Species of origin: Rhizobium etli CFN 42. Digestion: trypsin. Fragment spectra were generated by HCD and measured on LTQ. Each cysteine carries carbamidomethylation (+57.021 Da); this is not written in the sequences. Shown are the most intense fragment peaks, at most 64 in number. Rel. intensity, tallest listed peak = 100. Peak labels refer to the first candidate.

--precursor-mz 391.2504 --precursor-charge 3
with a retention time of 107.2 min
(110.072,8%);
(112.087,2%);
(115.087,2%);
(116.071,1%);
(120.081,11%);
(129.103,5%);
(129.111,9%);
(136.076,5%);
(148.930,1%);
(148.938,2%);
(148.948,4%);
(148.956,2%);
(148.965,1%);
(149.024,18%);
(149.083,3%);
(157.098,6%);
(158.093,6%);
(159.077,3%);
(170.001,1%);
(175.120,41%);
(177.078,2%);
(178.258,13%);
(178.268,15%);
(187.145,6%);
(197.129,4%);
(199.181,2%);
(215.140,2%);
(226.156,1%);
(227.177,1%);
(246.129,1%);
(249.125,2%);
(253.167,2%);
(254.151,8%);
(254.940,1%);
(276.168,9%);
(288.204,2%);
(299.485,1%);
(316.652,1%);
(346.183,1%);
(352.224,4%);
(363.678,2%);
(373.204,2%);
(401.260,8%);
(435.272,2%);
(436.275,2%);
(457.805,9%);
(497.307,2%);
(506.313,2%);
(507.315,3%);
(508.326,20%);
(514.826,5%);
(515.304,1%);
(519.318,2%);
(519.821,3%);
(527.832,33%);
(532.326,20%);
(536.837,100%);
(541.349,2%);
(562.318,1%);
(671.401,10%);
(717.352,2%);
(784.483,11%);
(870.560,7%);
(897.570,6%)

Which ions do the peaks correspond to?
175.120: y1, 288.204: y2, 435.272: y3, 532.326: y4, 401.260: y6^2, 457.805: y7^2, 508.326: y8^2, 536.837: y9^2, 157.098: b2, 158.093: y1-NH3, 515.304: y4-NH3, 671.401: y5-NH3, 784.483: y6-NH3, 897.570: y7-NH3, 527.832: y9-H2O^2, 129.103: a2, 159.077: internal GT, 187.145: internal TL-CO, 197.129: internal TL-H2O, 199.181: internal LL-CO, 215.140: internal TL, 227.177: internal LL, 112.087: R-NH3 immonium, 120.081: F immonium

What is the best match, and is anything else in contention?
VGTLLRPFLR
Estimated confidence: 99%